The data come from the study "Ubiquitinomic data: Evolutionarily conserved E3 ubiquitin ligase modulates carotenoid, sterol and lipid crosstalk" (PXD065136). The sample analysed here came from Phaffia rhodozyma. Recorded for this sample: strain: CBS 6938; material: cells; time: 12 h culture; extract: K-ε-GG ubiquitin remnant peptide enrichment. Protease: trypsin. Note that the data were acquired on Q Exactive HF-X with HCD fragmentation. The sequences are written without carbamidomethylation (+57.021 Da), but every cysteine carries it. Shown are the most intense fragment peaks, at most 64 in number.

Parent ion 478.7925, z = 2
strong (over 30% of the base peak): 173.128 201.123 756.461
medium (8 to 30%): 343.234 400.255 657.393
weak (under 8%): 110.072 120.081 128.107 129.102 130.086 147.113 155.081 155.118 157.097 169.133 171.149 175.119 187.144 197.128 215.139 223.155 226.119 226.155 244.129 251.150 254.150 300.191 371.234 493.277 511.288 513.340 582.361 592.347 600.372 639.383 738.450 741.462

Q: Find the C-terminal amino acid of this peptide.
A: K, lysine.

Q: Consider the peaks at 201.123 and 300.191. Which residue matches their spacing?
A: The gap comes to 99.068. The residue that fits is valine (V), residue mass 99.068.

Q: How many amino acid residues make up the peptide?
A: 10 residues long.

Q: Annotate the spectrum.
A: 147.11 = y1 | 343.23 = y3 | 400.26 = y4 | 513.34 = y5 | 600.37 = y6 | 657.39 = y7 | 756.46 = y8 | 201.12 = b2 | 300.19 = b3 | 129.10 = y1-H2O | 130.09 = y1-NH3 | 582.36 = y6-H2O | 639.38 = y7-H2O | 738.45 = y8-H2O | 173.13 = a2 | 155.08 = internal GP | 157.10 = internal VG | 169.13 = internal PV-CO | 197.13 = internal PV | 226.12 = internal VGS-H2O | 244.13 = internal VGS | 254.15 = internal GPV

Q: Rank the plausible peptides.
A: TVVGSIGPVK - 99%

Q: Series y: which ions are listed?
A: y1, y3, y4, y5, y6, y7 and y8.

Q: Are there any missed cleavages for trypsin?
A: Zero missed sites.